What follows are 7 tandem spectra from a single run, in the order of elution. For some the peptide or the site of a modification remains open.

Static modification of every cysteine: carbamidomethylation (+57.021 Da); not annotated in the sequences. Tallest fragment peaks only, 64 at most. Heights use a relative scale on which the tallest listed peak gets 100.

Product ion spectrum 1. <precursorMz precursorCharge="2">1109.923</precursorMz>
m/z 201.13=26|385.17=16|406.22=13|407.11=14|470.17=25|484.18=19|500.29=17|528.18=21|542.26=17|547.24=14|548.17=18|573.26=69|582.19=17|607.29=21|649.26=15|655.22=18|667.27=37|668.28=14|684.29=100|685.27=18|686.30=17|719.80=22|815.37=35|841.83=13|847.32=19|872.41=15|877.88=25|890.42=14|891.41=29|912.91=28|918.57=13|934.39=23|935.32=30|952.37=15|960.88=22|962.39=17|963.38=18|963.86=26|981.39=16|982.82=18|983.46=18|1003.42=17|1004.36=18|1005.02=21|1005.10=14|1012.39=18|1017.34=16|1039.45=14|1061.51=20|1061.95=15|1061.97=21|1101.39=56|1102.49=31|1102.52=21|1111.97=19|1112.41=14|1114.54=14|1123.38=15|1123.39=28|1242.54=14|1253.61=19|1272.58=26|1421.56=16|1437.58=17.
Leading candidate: S(+79.97)LSDNGQPGT(+79.97)PDPADSGGTSAK (confidence 30%); SLS(+79.97)DNGQPGT(+79.97)PDPADSGGTSAK (confidence 25%)
Positional isomers that this scan does not fully resolve.
Ion assignments, taking the likeliest candidate: y2-NH3 at 201.13, b4-H3PO4 at 385.17, b7-H3PO4 at 684.29, y10-H2O at 872.41, y10 at 890.42, y20-H2O++ at 960.88, y12 at 1102.49, y14-H3PO4 at 1242.54, y15 at 1437.58

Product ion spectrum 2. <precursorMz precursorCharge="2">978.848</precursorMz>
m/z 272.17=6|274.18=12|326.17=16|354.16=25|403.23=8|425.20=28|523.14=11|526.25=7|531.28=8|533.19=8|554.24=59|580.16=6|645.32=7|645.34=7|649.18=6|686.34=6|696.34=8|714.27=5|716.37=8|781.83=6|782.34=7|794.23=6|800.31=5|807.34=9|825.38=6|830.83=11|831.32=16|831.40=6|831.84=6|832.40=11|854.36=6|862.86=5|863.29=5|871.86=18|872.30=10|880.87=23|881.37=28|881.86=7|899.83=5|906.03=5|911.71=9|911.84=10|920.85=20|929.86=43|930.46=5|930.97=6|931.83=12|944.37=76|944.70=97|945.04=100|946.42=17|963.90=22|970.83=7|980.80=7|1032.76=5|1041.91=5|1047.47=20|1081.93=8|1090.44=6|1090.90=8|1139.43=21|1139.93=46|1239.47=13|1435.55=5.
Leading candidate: ES(+79.97)PEGS(+79.97)YTDDANQEVR (confidence 90%); ES(+79.97)PEGSY(+79.97)TDDANQEVR (confidence 10%)
Positional isomers that this scan does not fully resolve.
Backbone bonds with an ion: 10 of 15
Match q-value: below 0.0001
Ion assignments, taking the likeliest candidate: y2 at 274.18, y3 at 403.23, b4 at 523.14, b5 at 580.16, y5 at 645.34, b6-H3PO4 at 649.18, y6 at 716.37, y14-H3PO4++ at 781.83, y14++ at 830.83, y14++ isotope at 831.32, y7 at 831.40, precursor-H3PO4++ at 929.86, y8 at 946.42, y9 at 1047.47

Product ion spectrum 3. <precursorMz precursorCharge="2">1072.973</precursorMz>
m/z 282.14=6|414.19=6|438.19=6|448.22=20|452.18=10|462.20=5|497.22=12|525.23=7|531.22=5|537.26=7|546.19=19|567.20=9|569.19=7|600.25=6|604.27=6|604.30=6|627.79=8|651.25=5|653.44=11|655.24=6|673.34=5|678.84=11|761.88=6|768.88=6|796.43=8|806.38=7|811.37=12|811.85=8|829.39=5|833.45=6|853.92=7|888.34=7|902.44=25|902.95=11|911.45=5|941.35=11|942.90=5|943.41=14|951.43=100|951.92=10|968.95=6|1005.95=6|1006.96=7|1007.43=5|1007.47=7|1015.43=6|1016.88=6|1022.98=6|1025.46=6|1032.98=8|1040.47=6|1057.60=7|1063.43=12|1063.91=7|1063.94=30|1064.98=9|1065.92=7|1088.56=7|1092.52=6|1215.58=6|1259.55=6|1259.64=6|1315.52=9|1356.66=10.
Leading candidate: DQPPSPS(+79.97)PPPQSEALSSTSR (confidence 85%)
Backbone bonds with an ion: 4 of 19
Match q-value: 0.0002
Ion assignments: int. PPS at 282.14, b5 at 525.23, y5 at 537.26, int. PPSPS(+79.97) at 546.19, b6-H2O at 604.27, y13++ at 678.84, y15-H3PO4++ at 761.88, y17-H3PO4++ at 853.92, y18-H3PO4++ at 902.44, y18++ at 951.43, y13 at 1356.66

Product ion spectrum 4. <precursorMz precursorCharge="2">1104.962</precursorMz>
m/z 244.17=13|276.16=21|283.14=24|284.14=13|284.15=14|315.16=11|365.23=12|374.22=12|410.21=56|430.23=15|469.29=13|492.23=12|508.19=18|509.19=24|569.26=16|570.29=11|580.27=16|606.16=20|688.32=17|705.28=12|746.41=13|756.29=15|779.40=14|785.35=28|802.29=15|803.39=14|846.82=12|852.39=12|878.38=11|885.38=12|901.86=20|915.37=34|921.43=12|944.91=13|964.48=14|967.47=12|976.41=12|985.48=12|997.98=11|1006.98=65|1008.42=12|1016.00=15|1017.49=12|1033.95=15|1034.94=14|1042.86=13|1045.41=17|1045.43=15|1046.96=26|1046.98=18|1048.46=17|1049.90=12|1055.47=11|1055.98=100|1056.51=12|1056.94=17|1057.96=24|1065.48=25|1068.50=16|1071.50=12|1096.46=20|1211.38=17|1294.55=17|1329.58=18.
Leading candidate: RTS(+79.97)T(+79.97)PVIMEGVQEETDTR (confidence 45%); RT(+79.97)ST(+79.97)PVIMEGVQEETDTR (confidence 30%); RT(+79.97)S(+79.97)TPVIMEGVQEETDTR (confidence 10%)
Positional isomers that this scan does not fully resolve.
Ion assignments, taking the likeliest candidate: y2 at 276.16, y4 at 492.23, b4-H3PO4 at 508.19, b4 at 606.16, b6 at 802.29, y7 at 878.38, b7 at 915.37, precursor-H3PO4++ at 1055.98, precursor-NH3++ at 1096.46, y11 at 1294.55

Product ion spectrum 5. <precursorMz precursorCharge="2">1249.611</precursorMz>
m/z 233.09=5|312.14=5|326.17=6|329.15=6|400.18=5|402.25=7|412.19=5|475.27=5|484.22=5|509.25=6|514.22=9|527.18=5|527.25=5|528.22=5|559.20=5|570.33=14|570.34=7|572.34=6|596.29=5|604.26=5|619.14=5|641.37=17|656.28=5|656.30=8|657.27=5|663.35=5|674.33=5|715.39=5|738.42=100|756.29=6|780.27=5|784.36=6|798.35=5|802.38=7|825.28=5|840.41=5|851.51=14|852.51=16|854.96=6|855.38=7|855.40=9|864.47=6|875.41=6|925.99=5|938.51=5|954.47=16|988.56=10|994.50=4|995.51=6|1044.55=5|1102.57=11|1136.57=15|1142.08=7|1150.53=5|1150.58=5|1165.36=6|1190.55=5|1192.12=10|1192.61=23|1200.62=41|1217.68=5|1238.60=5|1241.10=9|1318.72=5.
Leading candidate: KS(+79.97)PTMEQAVQTASAHLPAPAAVGR (confidence 80%); KSPT(+79.97)MEQAVQTASAHLPAPAAVGR (confidence 15%)
Positional isomers that this scan does not fully resolve.
Ion assignments, taking the likeliest candidate: int. TM at 233.09, int. EQA at 329.15, y4 at 402.25, y6 at 570.33, y7 at 641.37, b6-H3PO4 at 656.30, y15-NH3++ at 715.39, y8 at 738.42, b7-H3PO4 at 784.36, y9 at 851.51, b8-H3PO4 at 855.40, y18-NH3++ at 864.47, b9-H3PO4 at 954.47, y10 at 988.56, y20-NH3++ at 994.50, y21-H2O++ at 1044.55, y23-H3PO4++ at 1136.57, precursor-H3PO4++ at 1200.62, y13 at 1217.68, precursor-NH3++ at 1241.10, y14 at 1318.72

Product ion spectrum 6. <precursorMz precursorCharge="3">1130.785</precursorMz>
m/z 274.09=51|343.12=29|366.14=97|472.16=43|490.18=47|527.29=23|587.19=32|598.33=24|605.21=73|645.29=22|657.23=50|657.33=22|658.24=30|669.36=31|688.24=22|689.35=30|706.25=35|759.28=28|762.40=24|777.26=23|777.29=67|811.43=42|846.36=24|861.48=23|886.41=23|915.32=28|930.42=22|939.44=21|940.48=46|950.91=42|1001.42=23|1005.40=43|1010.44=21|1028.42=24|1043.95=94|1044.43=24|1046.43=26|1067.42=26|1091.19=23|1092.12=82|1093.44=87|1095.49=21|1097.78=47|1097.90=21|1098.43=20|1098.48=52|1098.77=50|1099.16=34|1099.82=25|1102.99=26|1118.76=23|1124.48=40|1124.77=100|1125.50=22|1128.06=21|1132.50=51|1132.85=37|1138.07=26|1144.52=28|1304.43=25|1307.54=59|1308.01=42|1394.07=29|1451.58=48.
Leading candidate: DGSTEDTASS(+79.97)LCGEEDTEDEELEAAASHLNK (confidence 75%); DGSTEDTAS(+79.97)SLCGEEDTEDEELEAAASHLNK (confidence 10%)
Positional isomers that this scan does not fully resolve.
Ion assignments, taking the likeliest candidate: b5-H2O at 472.16, b5 at 490.18, y10++ at 527.29, b6-H2O at 587.19, y5 at 598.33, b6 at 605.21, y6 at 669.36, b7-H2O at 688.24, b7 at 706.25, b8-H2O at 759.28, b8 at 777.29, y8 at 811.43, y16++ at 886.41, y9 at 940.48, y17++ at 950.91, y19++ at 1043.95, b11-H3PO4 at 1046.43, precursor-H2O+++ at 1124.77, b12 at 1304.43, y23++ at 1307.54

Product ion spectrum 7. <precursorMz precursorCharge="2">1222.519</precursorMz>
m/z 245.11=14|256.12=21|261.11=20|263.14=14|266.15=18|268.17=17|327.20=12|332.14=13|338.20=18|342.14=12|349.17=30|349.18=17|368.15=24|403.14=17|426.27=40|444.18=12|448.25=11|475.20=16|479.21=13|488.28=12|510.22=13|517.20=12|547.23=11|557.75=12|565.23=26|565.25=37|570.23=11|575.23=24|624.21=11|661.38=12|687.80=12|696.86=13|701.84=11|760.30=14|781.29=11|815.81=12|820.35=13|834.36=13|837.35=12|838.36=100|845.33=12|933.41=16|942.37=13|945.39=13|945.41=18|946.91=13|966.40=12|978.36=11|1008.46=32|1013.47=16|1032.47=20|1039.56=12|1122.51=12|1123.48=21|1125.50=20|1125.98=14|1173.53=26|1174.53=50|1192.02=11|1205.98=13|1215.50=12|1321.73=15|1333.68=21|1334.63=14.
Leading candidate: APVSVSCGGES(+79.97)PLDGICLSESDK (confidence 70%); APVSVS(+79.97)CGGESPLDGICLSESDK (confidence 15%); APVS(+79.97)VSCGGESPLDGICLSESDK (confidence 5%)
Positional isomers that this scan does not fully resolve.
Ion assignments, taking the likeliest candidate: y2-NH3 at 245.11, b3 at 268.17, y3-NH3 at 332.14, y3 at 349.17, y5-H2O at 547.23, y5 at 565.25, y13-H3PO4++ at 701.84, y7-H2O at 820.35, y7 at 838.36, y18-H3PO4++ at 946.91, y9 at 1008.46, y10 at 1123.48, precursor-H3PO4++ at 1173.53

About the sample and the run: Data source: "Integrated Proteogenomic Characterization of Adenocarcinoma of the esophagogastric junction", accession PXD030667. The sample was sourced from Homo sapiens. Tissue ground in liquid nitrogen, Triton X-100 lysis, TCA precipitation, trypsin digestion; IMAC phosphopeptide enrichment for phosphoproteome; nanoElute nanoLC on 25 cm C18 column, timsTOF Pro in PASEF mode. The peptides come from proteins digested with trypsin.